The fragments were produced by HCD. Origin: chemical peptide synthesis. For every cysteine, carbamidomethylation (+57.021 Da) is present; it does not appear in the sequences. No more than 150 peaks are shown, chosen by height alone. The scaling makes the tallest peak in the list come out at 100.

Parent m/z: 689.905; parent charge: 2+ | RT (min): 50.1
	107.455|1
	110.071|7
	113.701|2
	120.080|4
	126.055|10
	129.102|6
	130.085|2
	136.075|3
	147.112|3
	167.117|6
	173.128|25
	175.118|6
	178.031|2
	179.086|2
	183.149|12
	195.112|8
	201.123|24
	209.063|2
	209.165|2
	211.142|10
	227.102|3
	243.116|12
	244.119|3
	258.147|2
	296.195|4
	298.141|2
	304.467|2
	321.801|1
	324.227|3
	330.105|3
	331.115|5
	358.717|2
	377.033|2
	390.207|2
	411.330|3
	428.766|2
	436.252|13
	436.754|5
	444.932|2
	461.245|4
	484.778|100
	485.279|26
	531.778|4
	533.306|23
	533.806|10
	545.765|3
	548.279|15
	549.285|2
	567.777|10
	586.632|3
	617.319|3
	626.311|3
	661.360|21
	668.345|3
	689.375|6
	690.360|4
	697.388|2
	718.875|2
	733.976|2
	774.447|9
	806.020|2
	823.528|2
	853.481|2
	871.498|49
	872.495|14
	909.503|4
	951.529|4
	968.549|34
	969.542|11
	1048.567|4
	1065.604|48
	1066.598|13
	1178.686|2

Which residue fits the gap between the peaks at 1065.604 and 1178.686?
The interval measures 113.082 and matches leucine or isoleucine (L/I), residue mass 113.084.

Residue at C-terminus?
Arginine, symbol R.

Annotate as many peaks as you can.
[(175.118, "y1 +R"), (390.207, "y4 +GAS"), (461.245, "y5 +A"), (548.279, "y6 +S"), (661.360, "y7 +L"), (774.447, "y8 +L"), (871.498, "y9 +P"), (436.252, "y9 2+"), (968.549, "y10 +P"), (484.778, "y10 2+"), (1065.604, "y11 +P"), (533.306, "y11 2+"), (1178.686, "y12 +L"), (201.123, "b2 +SL"), (853.481, "y9-H2O"), (951.529, "y10-NH3"), (1048.567, "y11-NH3"), (296.195, "b3-H2O"), (173.128, "a2"), (167.117, "int. PP-CO"), (183.149, "int. LP-CO"), (195.112, "int. PP"), (211.142, "int. LP"), (324.227, "int. LLP"), (436.754, "y9 2+ isotope"), (485.279, "y10 2+ isotope"), (533.806, "y11 2+ isotope"), (549.285, "y6 isotope"), (872.495, "y9 isotope")]

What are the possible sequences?
SLLPPPLLSAGASR
Match probability: 0.99

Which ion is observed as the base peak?
You are looking at y10 2+ at m/z 484.778, which corresponds to the last 10 residues (PPLLSAGASR), charge 2+.